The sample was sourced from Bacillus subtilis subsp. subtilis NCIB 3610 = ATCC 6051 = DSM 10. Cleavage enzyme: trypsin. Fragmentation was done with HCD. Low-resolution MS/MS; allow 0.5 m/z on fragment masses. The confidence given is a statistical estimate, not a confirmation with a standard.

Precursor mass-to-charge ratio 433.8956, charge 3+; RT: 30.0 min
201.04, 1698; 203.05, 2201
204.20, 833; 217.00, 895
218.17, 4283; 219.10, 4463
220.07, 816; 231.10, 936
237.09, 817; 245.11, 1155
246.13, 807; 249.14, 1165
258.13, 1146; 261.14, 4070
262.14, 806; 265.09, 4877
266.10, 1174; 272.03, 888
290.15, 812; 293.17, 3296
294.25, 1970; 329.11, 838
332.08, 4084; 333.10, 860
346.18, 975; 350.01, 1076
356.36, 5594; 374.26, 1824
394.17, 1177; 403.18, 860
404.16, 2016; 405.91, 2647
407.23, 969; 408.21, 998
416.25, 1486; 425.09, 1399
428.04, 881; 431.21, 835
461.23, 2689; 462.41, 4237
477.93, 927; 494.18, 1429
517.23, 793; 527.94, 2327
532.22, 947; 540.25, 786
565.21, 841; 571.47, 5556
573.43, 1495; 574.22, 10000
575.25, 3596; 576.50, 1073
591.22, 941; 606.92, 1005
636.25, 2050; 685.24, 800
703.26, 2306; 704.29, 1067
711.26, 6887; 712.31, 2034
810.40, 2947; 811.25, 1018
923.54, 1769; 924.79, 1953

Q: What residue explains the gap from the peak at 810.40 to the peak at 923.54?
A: The match is leucine or isoleucine (L/I): gap 113.14, residue mass 113.08.

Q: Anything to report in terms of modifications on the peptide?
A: No, none to report.

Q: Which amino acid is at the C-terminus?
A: K, that is, lysine.

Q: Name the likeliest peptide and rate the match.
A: SASMLVHGIGEAK
Reliability: firm

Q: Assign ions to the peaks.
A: y2-NH3 (201.04) | y2 (218.17) | y3-H2O (329.11) | y7(2+) (356.36) | y4 (404.16) | y8(2+) (405.91) | precursor-H2O(3+) (428.04) | y9(2+) (462.41) | y5 (517.23) | y10(2+) (527.94) | y11(2+) (571.47) | y6 (574.22) | y6 iso1 (575.25) | y12(2+) (606.92) | y7 (711.26) | y7 iso1 (712.31) | y8 (810.40) | y8 iso1 (811.25) | y9 (923.54)

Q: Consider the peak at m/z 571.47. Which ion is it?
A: The signal at m/z 571.47 is annotated y11(2+): the last 11 residues (SMLVHGIGEAK), charge 2+.

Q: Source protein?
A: Central glycolytic genes regulator (cggR, O32253), residues 233 to 245.

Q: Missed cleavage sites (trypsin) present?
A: The peptide contains none.